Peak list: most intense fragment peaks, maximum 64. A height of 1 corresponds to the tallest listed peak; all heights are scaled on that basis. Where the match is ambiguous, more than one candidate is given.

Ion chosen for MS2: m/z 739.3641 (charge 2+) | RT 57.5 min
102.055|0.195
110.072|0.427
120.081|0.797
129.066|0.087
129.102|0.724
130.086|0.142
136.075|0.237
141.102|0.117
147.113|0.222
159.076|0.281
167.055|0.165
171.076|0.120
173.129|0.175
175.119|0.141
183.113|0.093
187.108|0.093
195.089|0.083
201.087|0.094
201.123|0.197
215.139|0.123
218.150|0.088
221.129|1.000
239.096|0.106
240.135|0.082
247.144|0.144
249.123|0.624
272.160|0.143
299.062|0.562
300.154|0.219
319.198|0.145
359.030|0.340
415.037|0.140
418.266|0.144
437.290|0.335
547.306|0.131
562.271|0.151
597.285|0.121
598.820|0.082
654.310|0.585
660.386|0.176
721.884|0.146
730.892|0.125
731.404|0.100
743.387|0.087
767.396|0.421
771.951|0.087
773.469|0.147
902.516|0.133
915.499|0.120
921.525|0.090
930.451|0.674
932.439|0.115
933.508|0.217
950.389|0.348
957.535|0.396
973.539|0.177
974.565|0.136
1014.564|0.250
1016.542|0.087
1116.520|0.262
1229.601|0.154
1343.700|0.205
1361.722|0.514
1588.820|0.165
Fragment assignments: 120.081 -> imm F, 129.102 -> y(1)-H2O+, 130.086 -> y(1)-NH3+, 136.075 -> imm Y, 147.113 -> y(1)+, 201.123 -> y(2)-NH3+, 218.150 -> y(2)+, 221.129 -> a(2)+, 249.123 -> b(2)+, 319.198 -> y(3)+, 597.285 -> y(5)+, 654.310 -> y(6)+, 767.396 -> y(7)+, 930.451 -> y(8)+, 1116.520 -> y(9)+, 1229.601 -> y(10)+
Best candidate: TFIE[+57.0215]YLGYDTAK, probability 0.90
Modifications: carbamidomethylation on E4
Elemental formula: C69H100N14O22
Bond coverage: 9 of 11
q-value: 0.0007
Source protein: Mitochondrial thiamine pyrophosphate carrier 1 (MIR1, Q5AP79)
Position in protein: 100-111
Measured neutral mass: 1476.714 Da
Stretches of unproven order: T1-F2, Y8-D9

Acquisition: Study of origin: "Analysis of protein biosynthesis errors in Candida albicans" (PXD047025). Biological source: Candida albicans. Protease: trypsin. Mass spectrometer used: Q Exactive.